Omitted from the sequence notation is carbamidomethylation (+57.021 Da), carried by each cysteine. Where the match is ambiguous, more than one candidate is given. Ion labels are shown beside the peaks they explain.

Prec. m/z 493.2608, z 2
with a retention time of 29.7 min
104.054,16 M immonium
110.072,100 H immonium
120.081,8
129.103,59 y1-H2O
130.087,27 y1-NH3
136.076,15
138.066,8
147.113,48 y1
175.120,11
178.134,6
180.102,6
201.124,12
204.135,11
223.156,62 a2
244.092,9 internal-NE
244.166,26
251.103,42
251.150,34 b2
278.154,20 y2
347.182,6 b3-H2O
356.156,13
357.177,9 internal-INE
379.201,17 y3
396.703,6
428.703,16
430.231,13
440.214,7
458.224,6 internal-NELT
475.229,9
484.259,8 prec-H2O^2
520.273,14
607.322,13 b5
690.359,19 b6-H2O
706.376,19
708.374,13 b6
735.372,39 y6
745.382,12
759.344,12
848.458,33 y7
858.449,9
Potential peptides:
* HINELTMK - 99%
Theoretical neutral mass: 984.5063 Da
Share of listed intensity explained: 66%
Bond coverage: 5 of 7
Species: Homo sapiens
Order not fixed by the main ion series: N3-L5

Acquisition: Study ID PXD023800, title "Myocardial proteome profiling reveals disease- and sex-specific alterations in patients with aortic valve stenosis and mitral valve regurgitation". The sample was obtained from Homo sapiens. Recorded for this sample: run type: pooled QC; method: Q Exactive HF-X, label-free data-dependent acquisition, unfractionated. The enzyme used for digestion was trypsin. Tandem mass spectra were obtained by HCD.